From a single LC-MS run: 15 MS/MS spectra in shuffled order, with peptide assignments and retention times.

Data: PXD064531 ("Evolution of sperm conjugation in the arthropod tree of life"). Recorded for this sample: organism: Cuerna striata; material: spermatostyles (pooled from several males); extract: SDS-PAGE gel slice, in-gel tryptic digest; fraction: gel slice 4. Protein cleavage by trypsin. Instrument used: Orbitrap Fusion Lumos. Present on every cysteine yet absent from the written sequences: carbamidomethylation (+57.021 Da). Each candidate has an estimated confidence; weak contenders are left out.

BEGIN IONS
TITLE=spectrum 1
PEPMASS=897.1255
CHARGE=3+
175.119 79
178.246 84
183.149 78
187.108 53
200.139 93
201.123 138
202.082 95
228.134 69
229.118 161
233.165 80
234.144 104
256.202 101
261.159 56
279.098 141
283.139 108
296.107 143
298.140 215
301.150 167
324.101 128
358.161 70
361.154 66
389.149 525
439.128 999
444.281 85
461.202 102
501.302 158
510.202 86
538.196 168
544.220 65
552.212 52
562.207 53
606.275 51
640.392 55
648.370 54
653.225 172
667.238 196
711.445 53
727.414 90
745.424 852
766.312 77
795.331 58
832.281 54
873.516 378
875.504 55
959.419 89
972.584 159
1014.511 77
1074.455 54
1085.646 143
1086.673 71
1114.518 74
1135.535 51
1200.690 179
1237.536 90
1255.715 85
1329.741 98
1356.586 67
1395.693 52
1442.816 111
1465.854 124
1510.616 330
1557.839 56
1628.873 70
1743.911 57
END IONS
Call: VSNLSESTQDADLEDLVKPFGPISK
Match confidence: 99%
Competing matches: none close
Matched peaks:
y2 234.144
y4 444.281
y5 501.302
y6 648.370
y7 745.424
y8 873.516
y9 972.584
y11 1200.690
y12 1329.741
y13 1442.816
y14 1557.839
y15 1628.873
y16 1743.911
b2 187.108
b3 301.150
y7-18 727.414
b3-18 283.139
internal DLE 358.161
RT (min): 94.9

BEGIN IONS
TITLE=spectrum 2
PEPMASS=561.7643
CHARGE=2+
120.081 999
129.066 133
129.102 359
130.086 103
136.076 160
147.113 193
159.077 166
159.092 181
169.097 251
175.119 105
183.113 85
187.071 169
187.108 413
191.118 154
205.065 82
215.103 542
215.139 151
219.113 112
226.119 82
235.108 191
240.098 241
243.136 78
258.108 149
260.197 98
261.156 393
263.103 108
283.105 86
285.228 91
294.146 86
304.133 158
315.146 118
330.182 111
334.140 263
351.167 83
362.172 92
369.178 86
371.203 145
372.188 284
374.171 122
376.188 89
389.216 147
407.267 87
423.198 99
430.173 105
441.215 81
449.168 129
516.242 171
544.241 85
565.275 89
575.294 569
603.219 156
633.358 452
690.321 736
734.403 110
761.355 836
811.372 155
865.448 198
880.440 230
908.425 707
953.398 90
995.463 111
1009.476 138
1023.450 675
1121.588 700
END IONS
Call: VDFADWQNK
Match confidence: 99%
Competing matches: none close
Matched peaks:
y1 147.113
y2 261.156
y3 389.216
y4 575.294
y5 690.321
y6 761.355
y7 908.425
y8 1023.450
b2 215.103
b3 362.172
y1-18 129.102
y1-17 130.086
y3-18 371.203
y3-17 372.188
a2 187.108
internal AD-28 159.077
internal AD 187.071
internal FA-28 191.118
internal FA 219.113
internal DF-28 235.108
internal DF 263.103
internal WQ 315.146
internal DFA 334.140
internal DWQ 430.173
internal DFAD 449.168
imm F 120.081
imm W 159.092
RT (min): 68.3

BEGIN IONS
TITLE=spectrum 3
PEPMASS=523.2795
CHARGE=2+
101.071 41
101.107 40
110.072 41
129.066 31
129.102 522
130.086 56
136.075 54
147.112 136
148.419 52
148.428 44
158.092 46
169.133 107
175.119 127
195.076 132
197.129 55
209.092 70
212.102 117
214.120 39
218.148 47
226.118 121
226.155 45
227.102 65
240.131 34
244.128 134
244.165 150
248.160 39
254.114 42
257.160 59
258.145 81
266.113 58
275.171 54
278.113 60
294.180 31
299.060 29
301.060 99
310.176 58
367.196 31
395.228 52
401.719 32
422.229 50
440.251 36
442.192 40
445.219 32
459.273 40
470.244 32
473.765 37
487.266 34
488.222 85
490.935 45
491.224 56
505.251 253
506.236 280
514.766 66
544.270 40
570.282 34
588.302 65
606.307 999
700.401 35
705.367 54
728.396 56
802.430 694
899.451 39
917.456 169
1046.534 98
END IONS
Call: KDPVPSSSTK
Match confidence: 99%
Competing matches: none close
Matched peaks:
y1 147.112
y2 248.160
y4 422.229
y6 606.307
y7 705.367
y8 802.430
y8(2+) 401.719
y9 917.456
b2 244.128
b4 440.251
b9 899.451
y1-18 129.102
y1-17 130.086
y6-18 588.302
b2-18 226.118
b2-17 227.102
a1 101.107
p-17(2+) 514.766
internal PV-28 169.133
internal PV 197.129
internal PVP 294.180
RT (min): 21.3

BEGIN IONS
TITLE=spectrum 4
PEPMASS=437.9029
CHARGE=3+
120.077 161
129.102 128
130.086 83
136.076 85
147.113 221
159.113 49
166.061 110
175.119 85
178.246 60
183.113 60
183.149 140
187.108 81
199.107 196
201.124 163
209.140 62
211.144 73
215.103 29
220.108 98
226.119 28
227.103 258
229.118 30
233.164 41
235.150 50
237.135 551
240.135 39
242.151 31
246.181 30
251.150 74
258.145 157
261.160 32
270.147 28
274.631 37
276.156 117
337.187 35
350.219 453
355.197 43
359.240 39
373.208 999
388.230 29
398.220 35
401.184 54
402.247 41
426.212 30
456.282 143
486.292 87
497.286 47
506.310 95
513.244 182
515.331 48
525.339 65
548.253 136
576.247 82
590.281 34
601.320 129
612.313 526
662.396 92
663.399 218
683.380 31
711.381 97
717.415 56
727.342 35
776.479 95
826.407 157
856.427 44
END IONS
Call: VHLFDVDIPEK
Match confidence: 99%
Competing matches: none close
Matched peaks:
y1 147.113
y2 276.156
y3 373.208
y3(2+) 187.108
y4 486.292
y5 601.320
b2 237.135
b3 350.219
b4 497.286
b5 612.313
b6 711.381
b7 826.407
y1-18 129.102
y1-17 130.086
y2-18 258.145
y3-18 355.197
a2 209.140
internal IP-28 183.149
internal PE-28 199.107
internal DI-28 201.124
internal IP 211.144
internal DV 215.103
internal PE 227.103
internal DI 229.118
internal LF-28 233.164
internal HL 251.150
internal LF 261.160
internal HLF 398.220
internal HLFD 513.244
RT (min): 79.1

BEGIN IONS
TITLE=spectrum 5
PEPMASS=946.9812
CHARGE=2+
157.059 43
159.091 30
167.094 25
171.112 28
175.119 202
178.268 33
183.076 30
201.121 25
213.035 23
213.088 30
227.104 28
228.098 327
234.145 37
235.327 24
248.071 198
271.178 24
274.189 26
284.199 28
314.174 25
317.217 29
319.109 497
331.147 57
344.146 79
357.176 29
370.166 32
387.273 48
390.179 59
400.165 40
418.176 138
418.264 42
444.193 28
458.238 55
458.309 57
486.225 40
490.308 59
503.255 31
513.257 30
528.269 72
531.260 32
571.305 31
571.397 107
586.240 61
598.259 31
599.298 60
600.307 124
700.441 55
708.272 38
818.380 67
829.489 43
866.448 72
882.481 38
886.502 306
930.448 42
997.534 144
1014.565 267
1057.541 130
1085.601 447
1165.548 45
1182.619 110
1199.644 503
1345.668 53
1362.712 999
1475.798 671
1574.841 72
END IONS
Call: SCAVLYNAQGEELALVR
Match confidence: 99%
Competing matches: none close
Matched peaks:
y1 175.119
y2 274.189
y3 387.273
y4 458.309
y5 571.397
y6 700.441
y7 829.489
y8 886.502
y9 1014.565
y10 1085.601
y11 1199.644
y12 1362.712
y13 1475.798
y14 1574.841
b2 248.071
b3 319.109
b4 418.176
b5 531.260
y9-17 997.534
y11-17 1182.619
y12-17 1345.668
b4-18 400.165
b5-18 513.257
internal AV 171.112
internal AVL 284.199
internal ELA 314.174
internal CAV 331.147
RT (min): 83.2

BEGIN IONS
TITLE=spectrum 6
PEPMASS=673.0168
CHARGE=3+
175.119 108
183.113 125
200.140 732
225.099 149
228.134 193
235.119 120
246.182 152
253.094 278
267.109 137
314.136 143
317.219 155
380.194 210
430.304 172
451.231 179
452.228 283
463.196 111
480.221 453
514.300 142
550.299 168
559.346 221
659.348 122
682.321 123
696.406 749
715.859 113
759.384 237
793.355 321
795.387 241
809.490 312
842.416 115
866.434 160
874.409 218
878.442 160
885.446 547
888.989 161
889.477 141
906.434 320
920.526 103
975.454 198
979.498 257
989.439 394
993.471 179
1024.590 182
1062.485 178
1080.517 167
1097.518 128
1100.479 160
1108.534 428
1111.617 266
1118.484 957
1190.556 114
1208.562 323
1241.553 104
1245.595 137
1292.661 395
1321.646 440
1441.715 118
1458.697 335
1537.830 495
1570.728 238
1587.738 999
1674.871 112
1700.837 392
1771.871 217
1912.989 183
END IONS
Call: NLDHPSELSSQLHEIAVK
Match confidence: 99%
Competing matches: none close
Matched peaks:
y2 246.182
y3 317.219
y4 430.304
y5 559.346
y6 696.406
y7 809.490
y9 1024.590
y10 1111.617
y14 1537.830
y15 1674.871
b2 228.134
b4 480.221
b7 793.355
b8 906.434
b9 993.471
b10 1080.517
b11 1208.562
b12 1321.646
b13 1458.697
b14 1587.738
b15 1700.837
b16 1771.871
y8-17 920.526
b4-17 463.196
b9-18 975.454
b10-18 1062.485
b11-18 1190.556
b14-17 1570.728
b15-17(2+) 842.416
a2 200.140
a4 452.228
a8 878.442
internal DH-28 225.099
internal HP 235.119
internal DH 253.094
internal HE 267.109
internal PSE 314.136
internal LHE 380.194
internal HEIA 451.231
Another precursor seems to contribute: NIEDDMNPELR, 2+, precursor 673.31. Ions: y1 175.119, y4 514.300, y6 759.384, y7 874.409, y8 989.439, y9 1118.484
RT (min): 66.6

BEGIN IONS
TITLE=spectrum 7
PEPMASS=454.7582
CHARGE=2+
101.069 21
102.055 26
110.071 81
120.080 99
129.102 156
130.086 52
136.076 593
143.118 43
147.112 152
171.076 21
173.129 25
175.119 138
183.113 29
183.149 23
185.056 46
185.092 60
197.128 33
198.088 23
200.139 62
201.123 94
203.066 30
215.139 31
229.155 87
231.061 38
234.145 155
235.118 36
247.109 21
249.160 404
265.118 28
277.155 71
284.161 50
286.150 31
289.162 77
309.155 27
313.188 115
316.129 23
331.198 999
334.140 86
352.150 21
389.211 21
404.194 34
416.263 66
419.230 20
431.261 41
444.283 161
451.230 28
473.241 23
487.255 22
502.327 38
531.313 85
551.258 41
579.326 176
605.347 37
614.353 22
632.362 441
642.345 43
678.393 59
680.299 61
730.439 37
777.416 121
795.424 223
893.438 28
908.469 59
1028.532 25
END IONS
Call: IYTSLPSK
Match confidence: 99%
Competing matches: none close
Matched peaks:
y1 147.112
y2 234.145
y3 331.198
y4 444.283
y5 531.313
y6 632.362
y7 795.424
b2 277.155
y1-18 129.102
y1-17 130.086
y3-18 313.188
y6-18 614.353
y7-18 777.416
y7-18(2+) 389.211
a2 249.160
internal SL-28 173.129
internal SL-18 183.113
internal PS 185.092
internal SL 201.123
internal YT-18 247.109
internal YT 265.118
internal YTS-18 334.140
internal YTS 352.150
imm Y 136.076
RT (min): 47.5

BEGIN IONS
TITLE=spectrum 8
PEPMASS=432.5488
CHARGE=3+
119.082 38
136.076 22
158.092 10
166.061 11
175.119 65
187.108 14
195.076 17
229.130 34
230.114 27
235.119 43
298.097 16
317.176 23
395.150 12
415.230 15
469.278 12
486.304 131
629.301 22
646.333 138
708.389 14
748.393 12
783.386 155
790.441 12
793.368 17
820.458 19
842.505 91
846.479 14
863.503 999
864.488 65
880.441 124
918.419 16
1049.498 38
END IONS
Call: TQWPHCPTIR
Match confidence: 99%
Competing matches: none close
Matched peaks:
y1 175.119
y4 486.304
y5 646.333
y6 783.386
y7 880.441
b2 230.114
y1-17 158.092
y4-17 469.278
y5-17 629.301
y8-17 1049.498
internal PHC 395.150
RT (min): 51.6

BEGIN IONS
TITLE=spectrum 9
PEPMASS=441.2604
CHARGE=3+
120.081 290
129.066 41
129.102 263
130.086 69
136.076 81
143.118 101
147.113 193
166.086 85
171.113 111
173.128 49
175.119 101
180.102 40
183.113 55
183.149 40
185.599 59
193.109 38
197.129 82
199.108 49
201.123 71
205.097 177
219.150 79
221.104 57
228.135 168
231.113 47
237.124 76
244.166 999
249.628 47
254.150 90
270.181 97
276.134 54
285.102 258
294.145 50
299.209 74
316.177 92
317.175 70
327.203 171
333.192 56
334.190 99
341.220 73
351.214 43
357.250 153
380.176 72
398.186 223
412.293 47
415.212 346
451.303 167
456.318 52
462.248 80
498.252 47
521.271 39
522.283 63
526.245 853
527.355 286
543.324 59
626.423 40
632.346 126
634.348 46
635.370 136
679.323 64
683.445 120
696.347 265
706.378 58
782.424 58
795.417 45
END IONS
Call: HM[+15.9949]LQLGVAVIPK
Match confidence: 99%
Competing matches: none close
Matched peaks:
y1 147.113
y2 244.166
y3 357.250
y4 456.318
y5 527.355
y6 626.423
y7 683.445
b2 285.102
b3 398.186
b4 526.245
b6 696.347
b7 795.417
y1-18 129.102
y1-17 130.086
b2-64 221.104
b3-18 380.176
b4-64 462.248
b6-17 679.323
a4 498.252
internal LG-28 143.118
internal LG 171.113
internal GVA 228.135
internal LGV 270.181
internal GVAV 327.203
internal LGVA 341.220
RT (min): 69.7

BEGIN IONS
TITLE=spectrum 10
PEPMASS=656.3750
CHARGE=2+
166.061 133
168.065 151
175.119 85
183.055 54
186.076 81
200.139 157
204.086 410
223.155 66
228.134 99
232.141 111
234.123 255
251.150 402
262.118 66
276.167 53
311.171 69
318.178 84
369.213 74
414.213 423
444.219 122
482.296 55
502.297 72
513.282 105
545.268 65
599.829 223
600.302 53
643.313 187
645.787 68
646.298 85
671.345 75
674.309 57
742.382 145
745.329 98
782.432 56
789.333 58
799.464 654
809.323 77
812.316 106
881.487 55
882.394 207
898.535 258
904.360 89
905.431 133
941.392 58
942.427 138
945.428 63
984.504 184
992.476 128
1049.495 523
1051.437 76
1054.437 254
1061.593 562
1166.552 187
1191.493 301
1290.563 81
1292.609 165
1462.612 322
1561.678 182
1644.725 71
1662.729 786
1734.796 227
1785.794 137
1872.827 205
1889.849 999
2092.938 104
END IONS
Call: IHYVPTVAINGK
Match confidence: 99%
Competing matches: none close
Matched peaks:
y3 318.178
y5 502.297
y8 799.464
y9 898.535
y10 1061.593
y11(2+) 599.829
b2 251.150
b3 414.213
b4 513.282
b8 881.487
y8-17 782.432
a2 223.155
internal PTVA 369.213
internal PTVAI 482.296
RT (min): 58.2

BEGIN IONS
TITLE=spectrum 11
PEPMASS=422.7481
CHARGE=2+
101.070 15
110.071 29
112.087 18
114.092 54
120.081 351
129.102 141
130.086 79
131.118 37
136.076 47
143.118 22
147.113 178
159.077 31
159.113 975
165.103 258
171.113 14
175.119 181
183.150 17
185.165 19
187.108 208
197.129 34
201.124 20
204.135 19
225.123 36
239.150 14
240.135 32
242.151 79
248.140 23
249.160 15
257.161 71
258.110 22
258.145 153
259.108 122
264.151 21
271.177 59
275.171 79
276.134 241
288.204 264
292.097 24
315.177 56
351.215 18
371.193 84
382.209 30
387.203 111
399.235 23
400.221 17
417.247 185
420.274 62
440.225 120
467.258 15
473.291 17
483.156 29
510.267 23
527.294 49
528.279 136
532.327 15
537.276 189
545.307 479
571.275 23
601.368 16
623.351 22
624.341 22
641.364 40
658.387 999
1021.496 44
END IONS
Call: SVLQELR
Match confidence: 99%
Competing matches: none close
Matched peaks:
y1 175.119
y2 288.204
y3 417.247
y4 545.307
y5 658.387
b2 187.108
y2-17 271.177
y3-18 399.235
y3-17 400.221
y4-18 527.294
y4-17 528.279
y4-18(2+) 264.151
y5-17 641.364
a2 159.113
internal LQ 242.151
internal QE 258.110
internal LQE 371.193
imm Q 101.070
imm R-17 112.087
RT (min): 56.3

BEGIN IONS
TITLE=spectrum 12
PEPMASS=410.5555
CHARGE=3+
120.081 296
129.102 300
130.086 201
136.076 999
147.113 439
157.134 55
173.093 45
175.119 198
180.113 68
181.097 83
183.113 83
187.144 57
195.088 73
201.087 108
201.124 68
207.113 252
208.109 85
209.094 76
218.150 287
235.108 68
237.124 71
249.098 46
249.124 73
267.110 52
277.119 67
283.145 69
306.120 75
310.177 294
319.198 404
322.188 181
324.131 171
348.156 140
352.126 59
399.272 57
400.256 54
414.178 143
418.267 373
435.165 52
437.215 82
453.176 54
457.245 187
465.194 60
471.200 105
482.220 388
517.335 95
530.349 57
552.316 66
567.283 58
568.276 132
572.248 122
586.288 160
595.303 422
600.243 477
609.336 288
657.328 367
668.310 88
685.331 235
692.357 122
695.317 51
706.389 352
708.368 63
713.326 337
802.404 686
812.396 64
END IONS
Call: FEHGELVVTAK
Match confidence: 99%
Competing matches: none close
Matched peaks:
y1 147.113
y2 218.150
y3 319.198
y4 418.267
y5 517.335
b2 277.119
b3 414.178
b4 471.200
b5 600.243
b6 713.326
b7 812.396
y1-18 129.102
y1-17 130.086
y2-17 201.124
y4-18 400.256
b6-18 695.317
a2 249.124
a5 572.248
a6 685.331
internal EHG-18 306.120
internal EHG 324.131
internal HGEL 437.215
internal EHGE 453.176
imm F 120.081
RT (min): 49.0

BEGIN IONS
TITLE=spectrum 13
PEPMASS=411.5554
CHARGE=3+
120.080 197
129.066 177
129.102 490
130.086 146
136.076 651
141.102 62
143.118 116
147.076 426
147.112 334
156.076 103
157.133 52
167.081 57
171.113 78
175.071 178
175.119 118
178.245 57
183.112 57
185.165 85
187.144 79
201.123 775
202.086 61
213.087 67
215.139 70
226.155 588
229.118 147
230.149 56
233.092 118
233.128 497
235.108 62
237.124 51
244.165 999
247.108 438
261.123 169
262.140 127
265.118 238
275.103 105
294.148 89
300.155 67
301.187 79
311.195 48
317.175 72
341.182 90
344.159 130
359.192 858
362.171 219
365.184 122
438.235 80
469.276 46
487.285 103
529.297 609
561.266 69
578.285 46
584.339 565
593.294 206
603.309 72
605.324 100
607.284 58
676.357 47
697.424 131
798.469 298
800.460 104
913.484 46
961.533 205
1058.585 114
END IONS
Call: SSPYTLPKPDK
Match confidence: 99%
Competing matches: none close
Matched peaks:
y1 147.112
y2 262.140
y3 359.192
y4 487.285
y5 584.339
y6 697.424
y7 798.469
y8 961.533
y9 1058.585
b2 175.071
y1-18 129.102
y1-17 130.086
y3-18 341.182
y4-18 469.276
a2 147.076
internal PYT-18 344.159
internal PYT 362.171
internal PKPD 438.235
imm Y 136.076
RT (min): 44.9

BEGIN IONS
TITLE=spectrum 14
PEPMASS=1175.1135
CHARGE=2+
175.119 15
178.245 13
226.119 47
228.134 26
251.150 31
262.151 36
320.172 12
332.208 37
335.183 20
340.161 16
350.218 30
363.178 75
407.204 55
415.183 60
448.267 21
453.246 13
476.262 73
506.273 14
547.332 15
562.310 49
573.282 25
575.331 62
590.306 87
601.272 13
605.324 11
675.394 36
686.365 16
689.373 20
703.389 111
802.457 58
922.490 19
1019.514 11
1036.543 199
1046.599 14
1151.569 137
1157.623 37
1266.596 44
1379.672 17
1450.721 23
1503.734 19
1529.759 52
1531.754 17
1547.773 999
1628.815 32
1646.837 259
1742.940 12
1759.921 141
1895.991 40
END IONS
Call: INPQHLVPAIDDNGFILTESR
Match confidence: 99%
Competing matches: none close
Matched peaks:
y1 175.119
y2 262.151
y5 605.324
y8 922.490
y9 1036.543
y10 1151.569
y11 1266.596
y12 1379.672
y13 1450.721
y14 1547.773
y15 1646.837
y16 1759.921
b2 228.134
b4 453.246
b5 590.306
b6 703.389
b7 802.457
y9-17 1019.514
y14-18 1529.759
y15-18 1628.815
b5-17 573.282
b6-17 686.365
a5 562.310
a6 675.394
internal PQ 226.119
internal HL 251.150
internal NPQ 340.161
internal HLV 350.218
internal PQH 363.178
internal AIDD 415.183
internal PQHL 476.262
internal PQHLV 575.331
RT (min): 91.8

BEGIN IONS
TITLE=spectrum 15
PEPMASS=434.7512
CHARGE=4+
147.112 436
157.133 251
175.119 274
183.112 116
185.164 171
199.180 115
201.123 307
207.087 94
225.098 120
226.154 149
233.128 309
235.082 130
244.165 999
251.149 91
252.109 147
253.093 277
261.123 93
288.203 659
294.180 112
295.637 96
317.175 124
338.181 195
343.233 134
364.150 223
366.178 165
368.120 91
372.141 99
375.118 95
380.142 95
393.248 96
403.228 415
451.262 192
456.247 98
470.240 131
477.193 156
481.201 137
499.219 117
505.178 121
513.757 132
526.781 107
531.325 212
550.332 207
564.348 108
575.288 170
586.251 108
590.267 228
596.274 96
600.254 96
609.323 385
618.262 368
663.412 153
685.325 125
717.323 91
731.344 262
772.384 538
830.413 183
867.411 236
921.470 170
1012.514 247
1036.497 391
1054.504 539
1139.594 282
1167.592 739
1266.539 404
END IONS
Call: LDHDHLVISHLIVPK
Match confidence: 99%
Competing matches: none close
Matched peaks:
y1 147.112
y2 244.165
y3 343.233
b3 366.178
b4 481.201
b5 618.262
b6 731.344
b7 830.413
b10 1167.592
y2-18 226.154
b5-18 600.254
b9-18 1012.514
b10-18(2+) 575.288
a2 201.123
a3 338.181
a5 590.267
a10 1139.594
internal DHD 368.120
internal ISHL 451.262
internal DHDH 505.178
RT (min): 75.9